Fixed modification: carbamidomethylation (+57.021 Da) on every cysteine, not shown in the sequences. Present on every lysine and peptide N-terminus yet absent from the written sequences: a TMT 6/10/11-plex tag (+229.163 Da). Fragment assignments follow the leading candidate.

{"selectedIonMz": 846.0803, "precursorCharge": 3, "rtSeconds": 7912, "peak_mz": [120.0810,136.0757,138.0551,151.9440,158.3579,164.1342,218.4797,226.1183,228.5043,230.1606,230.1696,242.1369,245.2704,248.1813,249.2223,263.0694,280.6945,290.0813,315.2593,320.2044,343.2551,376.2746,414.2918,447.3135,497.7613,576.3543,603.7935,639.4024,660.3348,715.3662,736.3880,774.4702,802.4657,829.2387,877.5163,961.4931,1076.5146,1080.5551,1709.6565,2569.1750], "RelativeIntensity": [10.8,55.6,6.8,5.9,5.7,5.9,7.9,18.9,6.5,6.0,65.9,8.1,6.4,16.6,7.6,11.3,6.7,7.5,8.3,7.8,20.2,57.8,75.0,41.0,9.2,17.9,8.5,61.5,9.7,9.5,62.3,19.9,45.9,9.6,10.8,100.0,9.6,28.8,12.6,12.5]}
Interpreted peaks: 376.2746 [y_1], 447.3135 [y_2], 576.3543 [y_3], 736.3880 [y_4], 961.4931 [y_6], 343.2551 [b_1], 414.2918 [b_2], 639.4024 [b_4], 802.4657 [b_5], 1080.5551 [b_7], 315.2593 [a_1], 774.4702 [a_5], 226.1183 [internal PQ], 263.0694 [internal DM[Oxidation]], 290.0813 [internal CE], 120.0810 [Imm-F], 136.0757 [Imm-Y], 230.1696 [whole tag]
Peptide: IAPQYYDM[Oxidation]SNFPQCEAK
Est. probability: 99%
Competing matches: n/a
Mods: oxidation on M8
Monoisotopic mass: 2535.2180 Da
Cleavages seen: 10 of 16
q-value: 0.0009
Residues the ladder does not order: P3-Q4, Y6-D7, M8-F11, P12-Q13

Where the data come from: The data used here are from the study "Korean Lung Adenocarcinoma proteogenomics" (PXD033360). The sample under study is from Homo sapiens. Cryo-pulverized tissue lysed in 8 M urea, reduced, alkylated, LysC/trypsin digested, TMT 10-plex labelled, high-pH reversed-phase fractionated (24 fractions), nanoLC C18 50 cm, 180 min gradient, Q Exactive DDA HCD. Recorded for this sample: material: lung tissue; clinical group: never-smoker lung adenocarcinoma without EGFR or ALK alteration; extract: tryptic peptides, high-pH reversed-phase fraction, global proteome; fraction: 12. Proteins were cut into peptides with trypsin. For these measurements the instrument was Q Exactive and fragmentation was done by HCD.